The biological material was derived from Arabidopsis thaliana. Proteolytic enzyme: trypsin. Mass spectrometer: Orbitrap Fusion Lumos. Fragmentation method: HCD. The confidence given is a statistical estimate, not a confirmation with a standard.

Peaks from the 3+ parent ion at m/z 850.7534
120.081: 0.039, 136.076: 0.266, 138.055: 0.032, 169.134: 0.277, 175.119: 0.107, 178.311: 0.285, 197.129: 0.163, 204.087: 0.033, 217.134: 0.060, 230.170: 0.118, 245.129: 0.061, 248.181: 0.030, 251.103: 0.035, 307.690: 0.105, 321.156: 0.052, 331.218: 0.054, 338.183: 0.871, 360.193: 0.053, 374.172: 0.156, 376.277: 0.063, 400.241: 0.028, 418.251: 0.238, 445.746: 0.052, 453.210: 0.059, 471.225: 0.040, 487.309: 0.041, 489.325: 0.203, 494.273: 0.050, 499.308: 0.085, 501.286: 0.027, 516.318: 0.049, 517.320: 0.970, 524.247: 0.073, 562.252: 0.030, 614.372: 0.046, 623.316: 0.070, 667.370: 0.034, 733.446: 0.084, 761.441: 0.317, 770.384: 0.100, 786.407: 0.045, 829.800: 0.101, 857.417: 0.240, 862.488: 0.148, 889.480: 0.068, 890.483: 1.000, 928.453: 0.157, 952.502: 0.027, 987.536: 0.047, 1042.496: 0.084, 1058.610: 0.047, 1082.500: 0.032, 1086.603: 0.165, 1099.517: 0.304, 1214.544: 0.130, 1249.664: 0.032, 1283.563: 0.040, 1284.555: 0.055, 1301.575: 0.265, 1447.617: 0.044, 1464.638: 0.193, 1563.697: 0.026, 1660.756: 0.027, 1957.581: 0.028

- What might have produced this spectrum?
  1) [TMT6plex]-TSVPFEPVYSDGNASFVADYR (confidence 0.99)

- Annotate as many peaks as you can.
  y1 = 175.119; y2 = 338.183; y3 = 453.210; y4 = 524.247; y5 = 623.316; y6 = 770.384; y7 = 857.417; y8 = 928.453; y9 = 1042.496; y10 = 1099.517; y11 = 1214.544; y12 = 1301.575; y13 = 1464.638; y14 = 1563.697; y15 = 1660.756; b1 = 331.218; b2 = 418.251; b3 = 517.320; b4 = 614.372; b5 = 761.441; b6 = 890.483; b7 = 987.536; b8 = 1086.603; b9 = 1249.664; y2-NH3 = 321.156; y10-NH3 = 1082.500; y12-H2O = 1283.563; y12-NH3 = 1284.555; y13-NH3 = 1447.617; b2-H2O = 400.241; b3-H2O = 499.308; a3 = 489.325; a5 = 733.446; a6 = 862.488; a8 = 1058.610; internal VP-CO = 169.134; internal VP = 197.129; internal PF-CO = 217.134; internal PF = 245.129; internal YS = 251.103; internal PVY = 360.193; internal PFE = 374.172; internal PFEP = 471.225; internal PVYSD = 562.252; immonium F = 120.081; immonium Y = 136.076; whole tag = 230.170

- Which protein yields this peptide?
  3-isopropylmalate dehydratase large subunit, chloroplastic (IIL1, Q94AR8), residues 318 to 338 (not unique: other genes encoding it, 2).

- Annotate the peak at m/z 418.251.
  m/z 418.251 represents b2, namely the first 2 residues (TS), charge 1+.

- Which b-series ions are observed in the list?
  b1, b2, b3, b4, b5, b6, b7, b8 and b9.

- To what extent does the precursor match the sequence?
  The expected m/z is 850.7499, making the error +4.2 ppm.